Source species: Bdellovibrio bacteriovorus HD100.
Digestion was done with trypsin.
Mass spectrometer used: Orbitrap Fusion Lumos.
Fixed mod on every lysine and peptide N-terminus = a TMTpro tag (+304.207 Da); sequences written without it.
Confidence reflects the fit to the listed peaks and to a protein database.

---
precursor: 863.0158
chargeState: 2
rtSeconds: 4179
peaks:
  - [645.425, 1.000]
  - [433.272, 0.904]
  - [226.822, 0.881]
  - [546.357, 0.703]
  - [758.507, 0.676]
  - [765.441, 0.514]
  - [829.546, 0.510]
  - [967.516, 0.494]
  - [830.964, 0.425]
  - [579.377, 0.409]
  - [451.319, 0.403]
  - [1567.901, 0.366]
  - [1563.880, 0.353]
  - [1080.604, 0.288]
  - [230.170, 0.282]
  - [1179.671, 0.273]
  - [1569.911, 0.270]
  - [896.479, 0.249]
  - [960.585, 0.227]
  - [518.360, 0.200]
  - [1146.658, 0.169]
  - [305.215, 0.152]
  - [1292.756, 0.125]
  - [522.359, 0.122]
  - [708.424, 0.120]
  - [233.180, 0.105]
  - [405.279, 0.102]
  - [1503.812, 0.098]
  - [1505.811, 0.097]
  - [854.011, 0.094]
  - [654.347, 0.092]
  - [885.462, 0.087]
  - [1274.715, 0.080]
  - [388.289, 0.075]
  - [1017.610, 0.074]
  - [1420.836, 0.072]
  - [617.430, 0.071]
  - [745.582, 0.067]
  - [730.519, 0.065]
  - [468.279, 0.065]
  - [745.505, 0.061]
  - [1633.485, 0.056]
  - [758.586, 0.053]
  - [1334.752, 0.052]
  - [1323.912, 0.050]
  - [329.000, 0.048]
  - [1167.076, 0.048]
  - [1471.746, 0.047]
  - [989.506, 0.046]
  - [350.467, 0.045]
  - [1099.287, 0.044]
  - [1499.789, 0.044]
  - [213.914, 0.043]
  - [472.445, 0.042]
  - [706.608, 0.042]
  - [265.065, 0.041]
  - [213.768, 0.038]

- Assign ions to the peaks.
  cleaved tag	305.215
a1	405.279
b1	433.272
y1	451.319
a2	518.360
y2	522.359
b2	546.357
y3	579.377
a3	617.430
b3	645.425
y4	708.424
b4	758.507
y5	765.441
b5	829.546
prec-18^2+	854.011
y6	896.479
b6	960.585
y7	967.516
b7	1017.610
y8	1080.604
b8	1146.658
y9	1179.671
b10	1274.715
y10	1292.756

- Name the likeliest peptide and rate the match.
  QIVIAMGEGAK (0.99)